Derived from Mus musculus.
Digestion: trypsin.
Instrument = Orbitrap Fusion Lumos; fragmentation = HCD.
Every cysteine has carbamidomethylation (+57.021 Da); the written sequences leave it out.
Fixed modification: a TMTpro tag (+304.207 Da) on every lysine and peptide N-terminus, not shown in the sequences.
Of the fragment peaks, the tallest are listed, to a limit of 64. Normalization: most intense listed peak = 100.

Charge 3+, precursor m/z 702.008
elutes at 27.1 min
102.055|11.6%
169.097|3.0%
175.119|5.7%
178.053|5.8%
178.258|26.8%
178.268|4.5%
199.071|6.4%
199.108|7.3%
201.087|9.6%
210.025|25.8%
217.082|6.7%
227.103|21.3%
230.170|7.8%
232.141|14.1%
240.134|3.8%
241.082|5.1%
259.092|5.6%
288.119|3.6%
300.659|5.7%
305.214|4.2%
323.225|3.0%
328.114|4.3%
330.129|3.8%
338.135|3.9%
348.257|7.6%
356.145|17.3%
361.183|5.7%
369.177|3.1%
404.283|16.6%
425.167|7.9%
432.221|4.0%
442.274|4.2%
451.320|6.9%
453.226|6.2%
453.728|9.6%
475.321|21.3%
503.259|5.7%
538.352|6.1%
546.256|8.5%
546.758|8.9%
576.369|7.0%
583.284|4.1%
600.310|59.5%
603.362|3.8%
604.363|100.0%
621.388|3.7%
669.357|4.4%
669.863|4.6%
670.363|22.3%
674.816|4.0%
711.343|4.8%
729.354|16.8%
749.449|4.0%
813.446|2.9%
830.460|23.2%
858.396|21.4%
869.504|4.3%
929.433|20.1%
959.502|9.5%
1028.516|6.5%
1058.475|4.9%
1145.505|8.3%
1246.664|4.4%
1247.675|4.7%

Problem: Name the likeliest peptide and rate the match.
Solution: VAEPEESEAEEPAAEGR (0.99)

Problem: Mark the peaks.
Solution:
imm(E)	102.055
internal PA	169.097
y1	175.119
internal ES-H2O	199.071
internal EP-CO	199.108
internal AE	201.087
internal ES	217.082
internal EP	227.103
y2	232.141
internal PAA	240.134
internal EE-H2O	241.082
internal EE	259.092
internal SEA	288.119
y6²⁺	300.659
whole tag	305.214
internal EAE	330.129
internal EPE-H2O	338.135
internal EPE	356.145
y3	361.183
internal EPAA	369.177
b1	404.283
y4	432.221
b2	475.321
y5	503.259
a3	576.369
y6-NH3	583.284
y6	600.310
b3	604.363
y7-H2O	711.343
y7	729.354
b5	830.460
y8	858.396
y9	929.433
b6	959.502
b7-H2O	1028.516
y10	1058.475
y11	1145.505

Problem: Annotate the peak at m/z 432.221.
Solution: The signal at m/z 432.221 is annotated y4: the last 4 residues (AEGR), charge 1+.